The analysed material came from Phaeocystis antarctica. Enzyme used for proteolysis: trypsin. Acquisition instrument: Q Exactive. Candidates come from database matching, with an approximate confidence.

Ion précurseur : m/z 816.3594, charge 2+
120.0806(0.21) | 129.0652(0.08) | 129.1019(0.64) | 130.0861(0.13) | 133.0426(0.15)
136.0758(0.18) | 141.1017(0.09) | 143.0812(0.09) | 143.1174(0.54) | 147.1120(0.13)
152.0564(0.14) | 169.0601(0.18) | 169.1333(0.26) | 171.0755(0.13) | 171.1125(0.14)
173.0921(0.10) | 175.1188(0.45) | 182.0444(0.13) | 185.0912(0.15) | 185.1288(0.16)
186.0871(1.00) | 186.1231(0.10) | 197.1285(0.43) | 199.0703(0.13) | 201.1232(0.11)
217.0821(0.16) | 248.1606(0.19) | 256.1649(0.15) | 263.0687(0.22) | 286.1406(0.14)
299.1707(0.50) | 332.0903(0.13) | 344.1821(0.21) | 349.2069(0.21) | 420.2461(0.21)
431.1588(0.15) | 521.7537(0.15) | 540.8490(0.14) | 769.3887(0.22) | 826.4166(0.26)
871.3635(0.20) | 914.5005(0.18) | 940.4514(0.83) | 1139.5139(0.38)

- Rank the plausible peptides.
  - AVDM(+15.99)C(+57.02)VNGYWATTK (confidence 90%)

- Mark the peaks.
  129.1019  y_1-H2O
130.0861  y_1-NH3
133.0426  C(cam) immonium
136.0758  Y immonium
143.1174  a_2
147.1120  y_1
171.1125  b_2
248.1606  y_2
286.1406  b_3
349.2069  y_3
420.2461  y_4
769.3887  y_6
826.4166  y_7
940.4514  y_8

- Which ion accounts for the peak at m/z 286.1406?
  The identity of the m/z 286.1406 peak is b_3: the first 3 residues (AVD), charge 1+.

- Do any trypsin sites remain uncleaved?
  No missed cleavages.

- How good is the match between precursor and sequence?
  A theoretical m/z of 816.3633 puts the error at -4.7 ppm.